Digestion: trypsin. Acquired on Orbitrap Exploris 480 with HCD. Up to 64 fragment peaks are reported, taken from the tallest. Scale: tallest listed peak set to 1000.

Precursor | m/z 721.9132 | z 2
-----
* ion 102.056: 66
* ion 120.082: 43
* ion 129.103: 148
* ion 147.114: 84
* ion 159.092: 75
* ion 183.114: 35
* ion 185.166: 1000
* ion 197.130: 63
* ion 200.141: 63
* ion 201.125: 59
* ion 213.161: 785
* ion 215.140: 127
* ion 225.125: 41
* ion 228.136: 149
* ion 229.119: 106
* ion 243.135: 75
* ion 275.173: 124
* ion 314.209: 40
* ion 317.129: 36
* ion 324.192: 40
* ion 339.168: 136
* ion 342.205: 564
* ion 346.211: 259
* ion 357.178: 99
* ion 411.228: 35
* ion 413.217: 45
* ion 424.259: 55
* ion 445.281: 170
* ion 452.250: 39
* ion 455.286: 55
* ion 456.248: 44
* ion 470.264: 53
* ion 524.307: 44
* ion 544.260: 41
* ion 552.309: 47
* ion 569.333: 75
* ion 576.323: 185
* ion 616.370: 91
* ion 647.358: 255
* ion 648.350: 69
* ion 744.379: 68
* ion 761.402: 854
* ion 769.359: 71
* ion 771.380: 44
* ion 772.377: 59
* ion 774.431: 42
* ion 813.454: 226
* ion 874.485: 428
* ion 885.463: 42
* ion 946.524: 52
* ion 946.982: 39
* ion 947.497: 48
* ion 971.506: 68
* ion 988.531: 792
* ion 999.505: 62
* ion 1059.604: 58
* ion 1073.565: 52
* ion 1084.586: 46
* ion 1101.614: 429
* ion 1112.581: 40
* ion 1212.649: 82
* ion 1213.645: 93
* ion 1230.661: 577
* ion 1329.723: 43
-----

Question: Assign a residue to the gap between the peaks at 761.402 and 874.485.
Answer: Observed difference: 113.083. Matching residue: leucine or isoleucine (L/I). Residue mass: 113.084.

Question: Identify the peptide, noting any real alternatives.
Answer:
1. LVELNINAMVAGAK [0.99]

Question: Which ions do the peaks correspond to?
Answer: 102.056 (E immonium), 129.103 (y1-H2O+), 147.114 (y1+), 185.166 (a2+), 200.141 (y2-H2O+), 201.125 (y2-NH3+), 213.161 (b2+), 215.140 (internal EL-CO), 225.125 (internal EL-H2O), 228.136 (internal LN), 229.119 (internal VE), 243.135 (internal EL), 275.173 (y3+), 314.209 (a3+), 317.129 (internal NAM), 324.192 (b3-H2O+), 339.168 (internal ELN-H2O), 342.205 (b3+), 346.211 (y4+), 357.178 (internal ELN), 413.217 (internal NINA), 445.281 (y5+), 455.286 (b4+), 456.248 (internal VELN), 470.264 (internal ELNI), 552.309 (b5-NH3+), 569.333 (b5+), 576.323 (y6+), 647.358 (y7+), 744.379 (y8-NH3+), 761.402 (y8+), 874.485 (y9+), 971.506 (y10-NH3+), 988.531 (y10+), 1084.586 (y11-NH3+), 1101.614 (y11+), 1212.649 (y12-H2O+), 1213.645 (y12-H2O+ M+1), 1230.661 (y12+), 1329.723 (y13+)